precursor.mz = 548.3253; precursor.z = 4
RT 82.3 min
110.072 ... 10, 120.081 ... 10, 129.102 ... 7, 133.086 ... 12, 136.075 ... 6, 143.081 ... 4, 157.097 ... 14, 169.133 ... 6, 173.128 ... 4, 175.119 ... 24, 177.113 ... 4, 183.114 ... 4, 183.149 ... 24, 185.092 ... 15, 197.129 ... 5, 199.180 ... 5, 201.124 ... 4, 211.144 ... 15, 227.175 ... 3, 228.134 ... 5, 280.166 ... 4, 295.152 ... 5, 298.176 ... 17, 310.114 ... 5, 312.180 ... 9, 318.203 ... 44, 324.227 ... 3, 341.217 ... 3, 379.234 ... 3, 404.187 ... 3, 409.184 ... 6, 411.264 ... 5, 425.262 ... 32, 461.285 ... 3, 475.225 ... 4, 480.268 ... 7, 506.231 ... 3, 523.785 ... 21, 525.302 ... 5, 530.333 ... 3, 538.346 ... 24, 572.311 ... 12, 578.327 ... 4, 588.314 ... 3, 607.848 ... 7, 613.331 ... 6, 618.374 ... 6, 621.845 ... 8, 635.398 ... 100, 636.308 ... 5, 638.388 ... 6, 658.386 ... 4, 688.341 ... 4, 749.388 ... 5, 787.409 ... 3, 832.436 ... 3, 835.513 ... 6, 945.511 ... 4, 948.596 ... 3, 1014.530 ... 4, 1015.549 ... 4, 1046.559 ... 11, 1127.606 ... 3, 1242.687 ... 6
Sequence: SPLLNIVGHDPVLSIPLLHR
Match confidence: 99%
Alternative assignments: none close
Mods: none
Molecular formula: C101H168N28O26
Neutral mass: 2189.272 Da
Order not fixed by the main ion series: S1-P2, V7-D10, S14-I15
Peak assignments: 110.072 -> imm H, 157.097 -> a2, 169.133 -> internal PV-CO, 173.128 -> internal LS-CO, 175.119 -> y1, 183.114 -> internal LS-H2O, 183.149 -> internal PL-CO, 185.092 -> b2, 197.129 -> internal PV, 199.180 -> internal LL-CO, 201.124 -> internal LS, 211.144 -> internal PL, 227.175 -> internal LL, 228.134 -> internal LN, 280.166 -> b3-H2O, 295.152 -> y2-NH3, 298.176 -> b3, 310.114 -> internal GHD, 312.180 -> y2, 318.203 -> y5(2+), 324.227 -> internal PLL, 341.217 -> internal LLN, 409.184 -> internal VGHD, 411.264 -> b4, 425.262 -> y3, 461.285 -> internal PLLH, 523.785 -> b10(2+), 525.302 -> b5, 538.346 -> y4, 572.311 -> b11(2+), 613.331 -> b12-NH3(2+), 618.374 -> y5-NH3, 621.845 -> b12(2+), 635.398 -> y5, 638.388 -> b6, 835.513 -> y7, 948.596 -> y8, 1046.559 -> b10, 1242.687 -> b12

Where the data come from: The sample material stems from Drosophila melanogaster. For digestion, trypsin was used. Instrument: Q Exactive, HCD.